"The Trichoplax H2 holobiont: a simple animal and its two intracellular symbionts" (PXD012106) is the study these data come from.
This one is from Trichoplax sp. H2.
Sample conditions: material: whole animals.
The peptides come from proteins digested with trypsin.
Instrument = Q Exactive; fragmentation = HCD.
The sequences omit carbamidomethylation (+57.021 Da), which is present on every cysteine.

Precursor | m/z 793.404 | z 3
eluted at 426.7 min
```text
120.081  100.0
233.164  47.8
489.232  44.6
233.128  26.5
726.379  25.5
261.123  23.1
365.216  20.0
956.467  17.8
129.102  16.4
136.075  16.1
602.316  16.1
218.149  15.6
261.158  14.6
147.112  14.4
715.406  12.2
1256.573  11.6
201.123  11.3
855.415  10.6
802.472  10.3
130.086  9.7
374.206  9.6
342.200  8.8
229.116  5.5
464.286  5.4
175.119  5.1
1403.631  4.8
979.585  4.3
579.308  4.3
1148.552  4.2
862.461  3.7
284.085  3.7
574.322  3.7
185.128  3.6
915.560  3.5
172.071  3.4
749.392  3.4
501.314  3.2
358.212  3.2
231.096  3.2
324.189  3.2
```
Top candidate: IFPYIDILFGNETEFDVFAK (near certain)
Modified residues: none; Calculated mass: 2377.1882 Da; Intensity explained: 90%; Backbone bonds with an ion: 14 of 19; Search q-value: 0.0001; Observed mass: 2377.190 Da
Fragment assignments:
ion	m/z
immonium F	120.081
a(2)	233.164
int PYID	489.232
int PY-28	233.128
y(6)	726.379
int PY	261.123
y(3)	365.216
y(8)	956.467
y(1)-18	129.102
immonium Y	136.075
int PYIDI	602.316
y(2)	218.149
b(2)	261.158
y(1)	147.112
y(11)	1256.573
y(2)-17	201.123
y(7)	855.415
y(1)-17	130.086
int PYI	374.206
int IDI	342.200
int ID	229.116
y(4)	464.286
y(12)	1403.631
y(5)	579.308
b(7)	862.461
int GN	172.071
b(6)	749.392
b(3)	358.212
int ET	231.096